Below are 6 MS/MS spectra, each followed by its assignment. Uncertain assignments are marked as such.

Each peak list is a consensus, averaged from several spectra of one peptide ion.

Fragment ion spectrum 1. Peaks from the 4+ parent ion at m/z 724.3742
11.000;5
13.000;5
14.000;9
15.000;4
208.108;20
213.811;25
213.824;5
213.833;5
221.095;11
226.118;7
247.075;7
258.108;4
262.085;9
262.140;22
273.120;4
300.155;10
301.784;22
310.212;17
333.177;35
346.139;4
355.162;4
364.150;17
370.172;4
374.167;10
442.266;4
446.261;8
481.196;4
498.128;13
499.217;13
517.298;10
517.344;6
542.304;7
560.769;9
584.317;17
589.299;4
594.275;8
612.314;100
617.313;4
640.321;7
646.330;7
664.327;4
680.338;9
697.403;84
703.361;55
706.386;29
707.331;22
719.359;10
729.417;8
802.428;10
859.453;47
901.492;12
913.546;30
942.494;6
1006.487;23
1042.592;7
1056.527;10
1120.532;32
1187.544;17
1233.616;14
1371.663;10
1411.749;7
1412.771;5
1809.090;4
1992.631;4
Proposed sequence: YNSVM[+15.9949]QVPRVEKITLNM[+15.9949]GVGEAIADK (fairly high, 90%)
Elemental formula: C124H208N34O41S2 | Share of listed intensity explained: 32%
Fragment matches: 262.140 = y2; 333.177 = y3; 446.261 = y4; 517.298 = y5; 703.361 = y7; 802.428 = y8; 859.453 = y9; 1006.487 = y10; 1120.532 = y11; 560.769 = y11²⁺; 1233.616 = y12; 617.313 = y12²⁺; 942.494 = y10-CH4SO; 1056.527 = y11-CH4SO; 258.108 = int(GEA); 300.155 = int(IAD); 442.266 = int(ITLN)

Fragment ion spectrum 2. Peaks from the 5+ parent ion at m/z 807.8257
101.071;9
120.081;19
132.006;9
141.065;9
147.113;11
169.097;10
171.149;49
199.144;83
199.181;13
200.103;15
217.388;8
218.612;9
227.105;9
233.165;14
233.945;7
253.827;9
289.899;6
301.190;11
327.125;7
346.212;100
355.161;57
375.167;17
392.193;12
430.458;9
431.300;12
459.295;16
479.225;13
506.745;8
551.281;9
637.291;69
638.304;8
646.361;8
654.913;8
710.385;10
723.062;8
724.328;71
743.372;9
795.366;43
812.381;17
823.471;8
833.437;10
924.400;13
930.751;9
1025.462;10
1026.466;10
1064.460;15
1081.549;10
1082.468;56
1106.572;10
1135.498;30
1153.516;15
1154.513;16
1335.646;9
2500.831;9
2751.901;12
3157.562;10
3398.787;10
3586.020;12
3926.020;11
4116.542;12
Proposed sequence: VVFIPNYSVSLAQLIIPAADLSEQISLAGTEASGTSNMK (fairly high, 90%)
Elemental formula: C179H292N44O59S | Share of listed intensity explained: 74%
Fragment matches: 147.113 = y1; 392.193 = y3; 479.225 = y4; 637.291 = y6; 724.328 = y7; 795.366 = y8; 924.400 = y9; 1025.462 = y10; 1082.468 = y11; 1153.516 = y12; 199.144 = b2; 346.212 = b3; 459.295 = b4; 833.437 = b7; 1106.572 = b10; 3398.787 = b33; 375.167 = y3-NH3; 1064.460 = y11-H2O; 1135.498 = y12-H2O; 1335.646 = y14-H2O; 171.149 = a2; 431.300 = a4; 169.097 = int(PA); 200.103 = int(AQ); 355.161 = int(PAAD); 101.071 = Imm-Q; 120.081 = Imm-F; 638.304 = y6 isotope; 1026.466 = y10 isotope; 1154.513 = y12 isotope

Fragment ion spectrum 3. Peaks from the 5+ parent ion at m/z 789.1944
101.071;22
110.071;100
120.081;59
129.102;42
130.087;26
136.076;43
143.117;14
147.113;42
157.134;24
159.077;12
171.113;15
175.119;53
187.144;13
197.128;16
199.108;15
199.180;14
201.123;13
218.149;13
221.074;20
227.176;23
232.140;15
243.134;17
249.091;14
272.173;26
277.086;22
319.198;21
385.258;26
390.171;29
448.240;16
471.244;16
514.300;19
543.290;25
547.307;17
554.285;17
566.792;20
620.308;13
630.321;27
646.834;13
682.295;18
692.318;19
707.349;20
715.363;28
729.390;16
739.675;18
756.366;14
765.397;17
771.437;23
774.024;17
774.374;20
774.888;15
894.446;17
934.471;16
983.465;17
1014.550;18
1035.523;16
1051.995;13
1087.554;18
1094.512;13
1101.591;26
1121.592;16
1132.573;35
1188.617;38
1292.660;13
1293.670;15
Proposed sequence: WATHGEPSEVNAHPHVSEHIVVVHN[+0.9840]GIIENHEPLR (fairly high, 90%)
Elemental formula: C174H261N53O53 | Share of listed intensity explained: 26%
Fragment matches: 175.119 = y1; 385.258 = y3; 514.300 = y4; 765.397 = y6; 894.446 = y7; 1292.660 = y11; 646.834 = y11²⁺; 715.363 = y12²⁺; 543.290 = y14³⁺; 1087.554 = y29³⁺; 682.295 = b6; 471.244 = int(HPHV); 110.071 = Imm-H; 1293.670 = y11 isotope

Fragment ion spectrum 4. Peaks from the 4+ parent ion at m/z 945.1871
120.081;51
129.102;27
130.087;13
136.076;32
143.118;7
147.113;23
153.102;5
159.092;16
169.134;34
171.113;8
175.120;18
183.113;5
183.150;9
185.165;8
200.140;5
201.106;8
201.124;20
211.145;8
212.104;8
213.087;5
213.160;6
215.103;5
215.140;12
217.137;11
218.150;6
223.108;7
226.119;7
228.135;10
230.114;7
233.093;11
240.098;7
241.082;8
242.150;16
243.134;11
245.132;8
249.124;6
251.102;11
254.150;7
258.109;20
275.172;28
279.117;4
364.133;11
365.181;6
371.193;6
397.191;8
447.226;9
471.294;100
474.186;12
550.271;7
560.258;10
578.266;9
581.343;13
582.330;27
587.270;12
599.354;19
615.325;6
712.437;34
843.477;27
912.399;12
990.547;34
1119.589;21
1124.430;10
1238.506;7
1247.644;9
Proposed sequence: YSMPVPMM[+15.9949]N[+0.9840]IIN[+0.9840]GGEHADNNVDIQEFMIQPVGAK (very low, 20%); else YSMPVPM[+15.9949]MN[+0.9840]IIN[+0.9840]GGEHADNNVDIQEFMIQPVGAK (very low, 20%); else YSMPVPM[+15.9949]MNIIN[+0.9840]GGEHADNN[+0.9840]VDIQEFMIQPVGAK (very low, 20%); else YSMPVPM[+15.9949]MNIIN[+0.9840]GGEHADN[+0.9840]NVDIQEFMIQPVGAK (very low, 15%)
Fragment matches (best match): 147.113 = y1; 218.150 = y2; 275.172 = y3; 471.294 = y5; 599.354 = y6; 712.437 = y7; 843.477 = y8; 990.547 = y9; 1119.589 = y10; 1247.644 = y11; 251.102 = b2; 578.266 = b5; 129.102 = y1-H2O; 130.087 = y1-NH3; 200.140 = y2-H2O; 201.124 = y2-NH3; 582.330 = y6-NH3; 615.325 = y11-H2O²⁺; 233.093 = b2-H2O; 364.133 = b3-H2O; 560.258 = b5-H2O; 223.108 = a2; 550.271 = a5; 215.103 = int(VD); 217.137 = int(MI-CO); 226.119 = int(QP); 228.135 = int(VGA); 230.114 = int(QE-CO); 240.098 = int(QE-H2O); 242.150 = int(IQ); 245.132 = int(MI); 254.150 = int(PVG); 258.109 = int(QE); 279.117 = int(FM); 371.193 = int(IQE); 120.081 = Imm-F; 136.076 = Imm-Y

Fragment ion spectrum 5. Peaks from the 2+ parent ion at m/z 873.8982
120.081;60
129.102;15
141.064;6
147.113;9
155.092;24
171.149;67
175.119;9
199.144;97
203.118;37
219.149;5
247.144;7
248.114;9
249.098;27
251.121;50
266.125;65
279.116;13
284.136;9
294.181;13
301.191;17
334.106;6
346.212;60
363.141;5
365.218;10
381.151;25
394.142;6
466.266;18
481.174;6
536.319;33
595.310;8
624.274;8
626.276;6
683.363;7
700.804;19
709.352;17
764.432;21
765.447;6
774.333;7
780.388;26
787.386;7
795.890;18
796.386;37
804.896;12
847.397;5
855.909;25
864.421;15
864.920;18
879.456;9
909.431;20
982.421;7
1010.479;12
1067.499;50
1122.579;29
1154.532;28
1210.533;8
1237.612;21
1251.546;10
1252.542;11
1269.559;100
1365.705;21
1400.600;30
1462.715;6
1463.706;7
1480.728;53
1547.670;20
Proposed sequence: VVFMN[+0.9840]SGTEAN[+0.9840]ETAFK (fairly high, 90%)
Elemental formula: C76H115N17O28S | Share of listed intensity explained: 27%
Fragment matches: 147.113 = y1; 294.181 = y2; 365.218 = y3; 466.266 = y4; 595.310 = y5; 199.144 = b2; 346.212 = b3; 129.102 = y1-H2O; 1252.542 = y12-H2O; 171.149 = a2; 334.106 = int(MN[+0.9840]S); 394.142 = int(FMN[+0.9840]); 481.174 = int(FMN[+0.9840]S); 120.081 = Imm-F

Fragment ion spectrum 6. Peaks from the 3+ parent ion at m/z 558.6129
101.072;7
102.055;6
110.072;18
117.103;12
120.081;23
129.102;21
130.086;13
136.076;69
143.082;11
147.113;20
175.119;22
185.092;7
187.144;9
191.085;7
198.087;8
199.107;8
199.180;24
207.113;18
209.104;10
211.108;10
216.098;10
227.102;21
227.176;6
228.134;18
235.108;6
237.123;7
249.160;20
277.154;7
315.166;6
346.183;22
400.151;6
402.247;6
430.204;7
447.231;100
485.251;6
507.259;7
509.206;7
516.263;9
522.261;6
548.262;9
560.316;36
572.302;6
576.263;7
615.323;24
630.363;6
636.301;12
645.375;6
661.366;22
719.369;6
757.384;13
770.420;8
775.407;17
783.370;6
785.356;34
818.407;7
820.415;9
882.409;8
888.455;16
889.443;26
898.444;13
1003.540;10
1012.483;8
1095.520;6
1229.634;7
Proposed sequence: YLAHN[+0.9840]GEINTITGNR (medium, 80%); else YLAHNGEIN[+0.9840]TITGNR (very low, 20%)
Fragment matches (best match): 175.119 = y1; 346.183 = y3; 447.231 = y4; 560.316 = y5; 661.366 = y6; 775.407 = y7; 277.154 = b2; 485.251 = b4; 430.204 = y4-NH3; 249.160 = a2; 198.087 = int(NT-H2O); 209.104 = int(AH); 216.098 = int(NT); 228.134 = int(IN); 102.055 = Imm-E; 110.072 = Imm-H; 136.076 = Imm-Y

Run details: The biological source of the sample is Escherichia coli. Fragmentation = HCD.